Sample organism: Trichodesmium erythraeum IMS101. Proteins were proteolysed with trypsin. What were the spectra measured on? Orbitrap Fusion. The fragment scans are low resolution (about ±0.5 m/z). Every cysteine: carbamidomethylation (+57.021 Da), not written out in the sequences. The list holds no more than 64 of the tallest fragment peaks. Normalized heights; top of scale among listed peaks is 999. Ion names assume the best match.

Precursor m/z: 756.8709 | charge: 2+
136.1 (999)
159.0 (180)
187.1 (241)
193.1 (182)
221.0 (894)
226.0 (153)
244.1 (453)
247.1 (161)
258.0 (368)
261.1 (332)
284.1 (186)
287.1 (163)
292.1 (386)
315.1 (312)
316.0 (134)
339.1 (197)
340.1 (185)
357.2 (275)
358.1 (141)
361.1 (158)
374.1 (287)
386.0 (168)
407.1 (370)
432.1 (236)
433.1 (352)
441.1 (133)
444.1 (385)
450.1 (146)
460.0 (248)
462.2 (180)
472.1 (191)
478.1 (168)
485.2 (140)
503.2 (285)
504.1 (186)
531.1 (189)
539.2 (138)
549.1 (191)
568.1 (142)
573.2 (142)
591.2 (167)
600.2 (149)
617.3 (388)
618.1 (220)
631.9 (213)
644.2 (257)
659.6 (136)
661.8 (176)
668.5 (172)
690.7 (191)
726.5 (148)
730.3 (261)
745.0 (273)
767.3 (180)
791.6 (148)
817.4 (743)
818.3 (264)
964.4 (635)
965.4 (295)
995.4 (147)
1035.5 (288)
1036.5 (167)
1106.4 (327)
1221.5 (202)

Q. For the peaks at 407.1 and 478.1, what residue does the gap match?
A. Here the gap is 71.0, a match for alanine (A) with its residue mass of 71.0.

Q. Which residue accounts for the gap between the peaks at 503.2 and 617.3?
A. The difference is 114.1, which corresponds to asparagine (N), residue mass 114.0.

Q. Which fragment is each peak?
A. 193.1 a2, 221.0 b2, 244.1 y2-NH3, 261.1 y2, 292.1 b3, 357.2 y3-NH3, 374.1 y3, 407.1 b4, 450.1 a5, 478.1 b5, 485.2 y4-H2O, 503.2 y4, 531.1 b6-H2O, 549.1 b6, 600.2 y5-NH3, 617.3 y5, 730.3 y6, 817.4 y7, 818.3 y7 isotope, 964.4 y8, 965.4 y8 isotope, 1035.5 y9, 1036.5 y9 isotope, 1106.4 y10, 1221.5 y11

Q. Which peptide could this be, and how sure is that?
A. YGADAAFSINELNK
Reliability: high, 99%

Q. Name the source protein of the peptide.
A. Xaa-Pro aminopeptidase (Tery_4599, Q10VZ9), residues 99 to 112.

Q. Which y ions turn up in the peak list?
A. y2, y3, y4, y5, y6, y7, y8, y9, y10 and y11.

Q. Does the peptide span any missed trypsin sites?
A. It has none.